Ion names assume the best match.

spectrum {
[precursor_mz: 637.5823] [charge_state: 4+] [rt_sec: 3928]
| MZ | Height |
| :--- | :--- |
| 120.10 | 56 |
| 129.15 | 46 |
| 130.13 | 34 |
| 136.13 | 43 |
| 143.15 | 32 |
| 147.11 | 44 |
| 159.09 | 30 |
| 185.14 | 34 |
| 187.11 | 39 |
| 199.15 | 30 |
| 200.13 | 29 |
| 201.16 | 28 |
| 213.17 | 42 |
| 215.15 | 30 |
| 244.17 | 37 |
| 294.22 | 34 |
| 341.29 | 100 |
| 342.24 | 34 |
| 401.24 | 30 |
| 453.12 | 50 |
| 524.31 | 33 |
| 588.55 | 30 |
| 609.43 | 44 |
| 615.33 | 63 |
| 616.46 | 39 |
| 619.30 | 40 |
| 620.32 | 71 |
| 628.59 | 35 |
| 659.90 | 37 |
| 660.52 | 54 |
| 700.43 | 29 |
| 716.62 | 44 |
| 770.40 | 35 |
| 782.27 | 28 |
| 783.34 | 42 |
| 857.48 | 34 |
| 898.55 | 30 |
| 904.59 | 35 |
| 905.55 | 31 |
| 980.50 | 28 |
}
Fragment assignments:
- 147.11: y_1
- 294.22: y_2
- 904.59: y_8
- 659.90: y_12++
- 716.62: y_13++
- 782.27: y_14++
- 615.33: b_5
- 857.48: b_7
- 129.15: y_1-H2O
- 143.15: a_1
- 244.17: a_2
- 700.43: a_6
- 120.10: immonium F
First choice: (+57.02)-LTNNDIEQMISVLDPAKKGEFK, probability 20% / LTNND(+57.02)IEQMISVLDPAKKGEFK, probability 5%
Positional isomers that this scan does not fully resolve.
Observed mass: 2546.300 Da

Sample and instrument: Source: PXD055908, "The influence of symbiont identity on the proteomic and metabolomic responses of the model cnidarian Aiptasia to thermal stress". Organism: Exaiptasia diaphana. Recorded for this sample: material: host tissue fraction (symbionts removed). Digestion: trypsin. Fragmentation was carried out by HCD, with Orbitrap Fusion Lumos as the instrument. Fragment m/z values are accurate only to about 0.5.